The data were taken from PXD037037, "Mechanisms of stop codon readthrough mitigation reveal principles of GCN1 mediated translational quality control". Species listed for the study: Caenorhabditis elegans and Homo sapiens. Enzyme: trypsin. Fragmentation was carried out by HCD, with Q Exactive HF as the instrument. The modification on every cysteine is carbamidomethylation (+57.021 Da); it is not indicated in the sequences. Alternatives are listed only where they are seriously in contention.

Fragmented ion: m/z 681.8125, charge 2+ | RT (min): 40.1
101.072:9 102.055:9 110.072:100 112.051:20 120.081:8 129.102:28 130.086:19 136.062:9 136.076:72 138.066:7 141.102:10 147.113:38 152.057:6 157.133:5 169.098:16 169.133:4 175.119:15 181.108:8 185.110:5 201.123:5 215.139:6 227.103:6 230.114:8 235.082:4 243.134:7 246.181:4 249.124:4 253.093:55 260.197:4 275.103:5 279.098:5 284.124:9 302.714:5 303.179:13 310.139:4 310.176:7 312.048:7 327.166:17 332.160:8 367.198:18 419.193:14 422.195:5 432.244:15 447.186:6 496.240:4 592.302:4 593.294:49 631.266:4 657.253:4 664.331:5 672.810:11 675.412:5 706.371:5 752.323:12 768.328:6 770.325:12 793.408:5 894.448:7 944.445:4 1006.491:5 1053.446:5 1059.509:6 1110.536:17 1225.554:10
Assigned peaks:
- immonium H, 110.072
- immonium Y, 136.076
- b2, 253.093
- y5, 593.294
- y1, 147.113
- y1-H2O, 129.102
- y1-NH3, 130.086
- y3, 367.198
- y10, 1110.536
- b7, 770.325
- b7-H2O, 752.323
- prec-H2O^2+, 672.810
- y11, 1225.554
- int(PEG), 284.124
- immonium E, 102.055
- y2, 310.176
- y8, 894.448
- int(PEGY), 447.186
- int(PE), 227.103
- int(SL), 201.123
- b10, 1053.446
- y6, 706.371
- y7, 793.408
- b6, 657.253
- y4, 496.240
- b2-H2O, 235.082
Assignment: HDSETSLPEGYK
Reliability: high, 99%
PTMs: none
Monoisotopic mass: 1361.6099 Da
Error: +0.4 ppm
Share of listed intensity explained: 64%
Source protein: Putative neurobeachin homolog (sel-2, Q19317)
Organism: Caenorhabditis elegans
Observed mass: 1361.610 Da